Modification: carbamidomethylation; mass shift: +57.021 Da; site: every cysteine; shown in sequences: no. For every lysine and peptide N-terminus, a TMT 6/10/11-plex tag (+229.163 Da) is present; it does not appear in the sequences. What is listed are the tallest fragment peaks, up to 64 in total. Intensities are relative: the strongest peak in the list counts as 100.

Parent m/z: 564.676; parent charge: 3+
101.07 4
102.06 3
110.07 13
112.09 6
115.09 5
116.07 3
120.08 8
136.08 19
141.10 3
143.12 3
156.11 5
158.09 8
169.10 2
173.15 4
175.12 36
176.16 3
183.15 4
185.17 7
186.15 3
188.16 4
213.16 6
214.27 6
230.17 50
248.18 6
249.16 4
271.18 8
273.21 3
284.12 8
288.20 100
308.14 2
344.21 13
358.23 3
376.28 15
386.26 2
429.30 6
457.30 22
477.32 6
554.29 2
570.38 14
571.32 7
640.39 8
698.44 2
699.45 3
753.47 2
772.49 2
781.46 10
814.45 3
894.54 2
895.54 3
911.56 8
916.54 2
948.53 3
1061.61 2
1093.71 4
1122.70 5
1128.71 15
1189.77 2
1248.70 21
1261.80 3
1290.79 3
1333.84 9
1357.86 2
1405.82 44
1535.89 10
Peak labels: 288.20 y2; 230.17 intact tag; 175.12 y1; 457.30 b2; 570.38 b3; 344.21 b1; 781.46 y7; 158.09 y1-17; 271.18 y2-17; 284.12 internal PAD; 911.56 b6; 571.32 y5; 112.09 immonium R-17; 429.30 a2; 101.07 immonium Q; 894.54 b6-17; 698.44 b4; 554.29 y5-17
First choice: NIIQGRPLPADLR
ID confidence: 0.99
Competing matches: none in contention
Backbone bonds with an ion: 8 of 12
Protein: TBC1 domain family member 23 (TBC1D23, Q9NUY8)
Taxon: Homo sapiens
Neutral mass: 1691.006 Da
Order not fixed by the main ion series: G5-R6, P7-L8, P9-D11

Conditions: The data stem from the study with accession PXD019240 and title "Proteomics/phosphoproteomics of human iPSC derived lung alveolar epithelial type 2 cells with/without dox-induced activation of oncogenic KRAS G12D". Sample species: Homo sapiens. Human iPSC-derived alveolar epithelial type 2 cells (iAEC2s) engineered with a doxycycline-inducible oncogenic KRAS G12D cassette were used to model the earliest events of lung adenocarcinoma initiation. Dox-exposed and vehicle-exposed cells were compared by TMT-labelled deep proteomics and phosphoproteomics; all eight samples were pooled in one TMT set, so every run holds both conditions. Experimental condition: strain: iPSC line with NKX2-1 GFP and SFTPC tdTomato reporters; material: iPSC-derived alveolar epithelial type 2 cells; genotype: doxycycline-inducible KRAS G12D in AAVS1; extract: whole proteome; tmt mix: doxycycline vs vehicle. Enzyme: trypsin. What were the spectra measured on? Q Exactive HF-X. Processing: isotope clusters collapsed and converted to charge 1; other peaks left as measured.